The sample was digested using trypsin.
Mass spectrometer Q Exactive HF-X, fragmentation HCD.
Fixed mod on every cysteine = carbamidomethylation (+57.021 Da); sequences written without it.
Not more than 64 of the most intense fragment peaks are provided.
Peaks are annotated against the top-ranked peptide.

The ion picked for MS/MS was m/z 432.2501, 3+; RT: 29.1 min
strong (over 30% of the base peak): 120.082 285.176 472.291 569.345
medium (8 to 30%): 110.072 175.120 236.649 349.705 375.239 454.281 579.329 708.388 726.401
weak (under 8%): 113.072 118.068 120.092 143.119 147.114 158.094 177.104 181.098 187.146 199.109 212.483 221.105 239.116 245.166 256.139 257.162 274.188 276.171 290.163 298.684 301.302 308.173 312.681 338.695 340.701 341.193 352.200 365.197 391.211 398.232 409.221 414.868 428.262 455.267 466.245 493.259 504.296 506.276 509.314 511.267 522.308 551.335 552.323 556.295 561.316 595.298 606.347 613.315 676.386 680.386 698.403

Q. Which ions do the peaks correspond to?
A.
175.120 → y1 +R
274.188 → y2 +V
375.239 → y3 +T
472.291 → y4 +P
236.649 → y4++
569.345 → y5 +P
285.176 → y5++
308.173 → b3 +GIH
409.221 → b4 +T
522.308 → b5 +L
579.329 → b6 +G
290.163 → b6++
726.401 → b7 +F
158.094 → y1-NH3
257.162 → y2-NH3
454.281 → y4-H2O
455.267 → y4-NH3
551.335 → y5-H2O
552.323 → y5-NH3
276.171 → y5-H2O++
698.403 → y6-H2O
349.705 → y6-H2O++
391.211 → b4-H2O
504.296 → b5-H2O
561.316 → b6-H2O
708.388 → b7-H2O
143.119 → a2
181.098 → PT-H2O internal
199.109 → PT internal
221.105 → HT-H2O internal
239.116 → HT internal
352.200 → IHT internal
110.072 → imm. H
120.082 → imm. F

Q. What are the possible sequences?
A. GIHTLGFPPTVR
Posterior probability: 99%